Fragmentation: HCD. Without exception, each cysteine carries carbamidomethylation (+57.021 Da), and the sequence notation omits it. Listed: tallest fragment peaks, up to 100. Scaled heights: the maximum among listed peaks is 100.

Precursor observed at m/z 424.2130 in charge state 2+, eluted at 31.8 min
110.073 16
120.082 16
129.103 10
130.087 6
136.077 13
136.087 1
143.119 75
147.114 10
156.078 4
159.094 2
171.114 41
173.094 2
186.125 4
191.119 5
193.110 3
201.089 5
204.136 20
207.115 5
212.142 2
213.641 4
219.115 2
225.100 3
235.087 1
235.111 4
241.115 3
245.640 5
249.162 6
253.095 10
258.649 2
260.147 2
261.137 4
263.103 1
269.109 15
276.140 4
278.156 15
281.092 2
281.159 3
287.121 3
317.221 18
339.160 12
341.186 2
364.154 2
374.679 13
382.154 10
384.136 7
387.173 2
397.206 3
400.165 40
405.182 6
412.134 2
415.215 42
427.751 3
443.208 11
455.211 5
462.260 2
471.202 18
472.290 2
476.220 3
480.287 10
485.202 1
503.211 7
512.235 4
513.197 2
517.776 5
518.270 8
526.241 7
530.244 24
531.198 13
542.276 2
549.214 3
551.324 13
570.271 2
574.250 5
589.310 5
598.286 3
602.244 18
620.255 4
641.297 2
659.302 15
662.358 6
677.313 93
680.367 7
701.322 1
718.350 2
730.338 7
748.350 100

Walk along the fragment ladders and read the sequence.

The precursor appears at m/z 424.2130 with charge 2+; its neutral mass is 846.411 Da.

y series, read from the C-terminus, starting from water plus a proton (19.018):
y1 147.114: +128.096 = K
y2 278.156: +131.042 = M
y3 415.215: +137.059 = H
y4 530.244: +115.029 = D
y5 677.313: +147.069 = F
y6 748.350: +71.037 = A
MH+ minus the last y ion: 99.07 = V

In the b series, reading runs from the N-terminus and begins at a proton (1.007):
b2 171.114: +170.107 = a gap that fits A + V, or G + L/I (order open)
b 570.271: +399.157 = an unread stretch
From the final b ion to the whole peptide (MH+ minus water): 259.14 = a gap that fits K + M (order open)

The peptide assignment is VAFDHMK, for which the calculated mass is 846.406 Da.

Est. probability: 99%
Assignments: 147.114 [y1]; 278.156 [y2]; 415.215 [y3]; 530.244 [y4]; 677.313 [y5]; 339.160 [y5(2+)]; 748.350 [y6]; 374.679 [y6(2+)]; 171.114 [b2]; 570.271 [b5]; 129.103 [y1-18]; 130.087 [y1-17]; 260.147 [y2-18]; 397.206 [y3-18]; 512.235 [y4-18]; 659.302 [y5-18]; 730.338 [y6-18]; 143.119 [a2]; 542.276 [a5]; 191.119 [internal AF-28]; 219.115 [internal AF]; 225.100 [internal DH-28]; 235.111 [internal FD-28]; 241.115 [internal HM-28]; 253.095 [internal DH]; 263.103 [internal FD]; 269.109 [internal HM]; 384.136 [internal DHM]; 400.165 [internal FDH]; 471.202 [internal AFDH]; 110.073 [H immonium]; 120.082 [F immonium]